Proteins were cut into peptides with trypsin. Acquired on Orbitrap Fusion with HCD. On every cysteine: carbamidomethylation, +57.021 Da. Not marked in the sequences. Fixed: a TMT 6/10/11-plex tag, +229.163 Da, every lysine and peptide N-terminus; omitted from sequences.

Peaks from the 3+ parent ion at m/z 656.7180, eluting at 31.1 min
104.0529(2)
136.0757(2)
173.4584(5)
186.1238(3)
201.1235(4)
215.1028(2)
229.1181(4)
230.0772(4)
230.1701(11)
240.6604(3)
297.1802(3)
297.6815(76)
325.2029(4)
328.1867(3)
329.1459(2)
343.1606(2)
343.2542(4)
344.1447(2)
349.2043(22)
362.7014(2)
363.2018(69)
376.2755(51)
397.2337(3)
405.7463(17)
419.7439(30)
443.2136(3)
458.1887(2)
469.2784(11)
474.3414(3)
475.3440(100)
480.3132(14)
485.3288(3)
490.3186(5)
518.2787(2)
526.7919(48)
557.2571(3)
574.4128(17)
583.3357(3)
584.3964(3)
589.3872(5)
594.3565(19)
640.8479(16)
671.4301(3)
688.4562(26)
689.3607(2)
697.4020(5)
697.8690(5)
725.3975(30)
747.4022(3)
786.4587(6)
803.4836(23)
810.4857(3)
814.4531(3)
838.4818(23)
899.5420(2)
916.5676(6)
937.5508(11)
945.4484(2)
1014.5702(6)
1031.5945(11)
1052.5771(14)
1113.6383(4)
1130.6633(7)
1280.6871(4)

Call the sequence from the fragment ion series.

Given a precursor m/z of 656.7180 and a charge of 3+, the neutral mass equals 1967.132 Da.

The y series goes from the C-terminus, and its starting value is water plus a proton (19.018):
y1 376.2755: +357.2577 = K(+229.16)
y2 475.3440: +99.0685 = V
y3 574.4128: +99.0688 = V
y4 688.4562: +114.0434 = N
y5 803.4836: +115.0274 = D
y6 916.5676: +113.0840 = L/I
y7 1031.5945: +115.0269 = D
y8 1130.6633: +99.0688 = V
The last y ion falls 837.48 short of MH+, which corresponds to residues left unassigned

b ladder, starting at 1.007 for a proton, read from the N-terminus:
b1 343.2542: +342.2469 = L/I with the terminal +229.16
b2 480.3132: +137.0590 = H
b3 594.3565: +114.0433 = N
b4 725.3975: +131.0410 = M
b5 838.4818: +113.0843 = L/I
b6 937.5508: +99.0690 = V
b7 1052.5771: +115.0263 = D
b9 1280.6871: +228.1100 = perhaps D + L/I, or E + V, or M + P (order unknown)

This spectrum was matched to LHNMIVDLDNVVK, which has a computed mass of 1967.128 Da. The masses do not tell L from I, so that choice is not read from the ladders.

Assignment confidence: 99%
Labelled peaks: 376.2755 -> y1; 475.3440 -> y2; 574.4128 -> y3; 688.4562 -> y4; 803.4836 -> y5; 916.5676 -> y6; 1031.5945 -> y7; 1130.6633 -> y8; 343.2542 -> b1; 480.3132 -> b2; 240.6604 -> b2 2+; 594.3565 -> b3; 297.6815 -> b3 2+; 725.3975 -> b4; 363.2018 -> b4 2+; 838.4818 -> b5; 419.7439 -> b5 2+; 937.5508 -> b6; 469.2784 -> b6 2+; 1052.5771 -> b7; 526.7919 -> b7 2+; 583.3357 -> b8 2+; 1280.6871 -> b9; 640.8479 -> b9 2+; 697.8690 -> b10 2+; 747.4022 -> b11 2+; 671.4301 -> y4-NH3; 786.4587 -> y5-NH3; 899.5420 -> y6-NH3; 1014.5702 -> y7-NH3; 1113.6383 -> y8-NH3; 518.2787 -> b7-NH3 2+; 689.3607 -> b10-NH3 2+; 697.4020 -> a4; 810.4857 -> a5; 201.1235 -> int DL-CO; 215.1028 -> int VD; 229.1181 -> int DL; 230.0772 -> int DN; 328.1867 -> int IVD; 329.1459 -> int DNV; 343.1606 -> int LDN; 344.1447 -> int DLD; 443.2136 -> int VDLD; 458.1887 -> int DLDN; 104.0529 -> M immonium; 230.1701 -> intact tag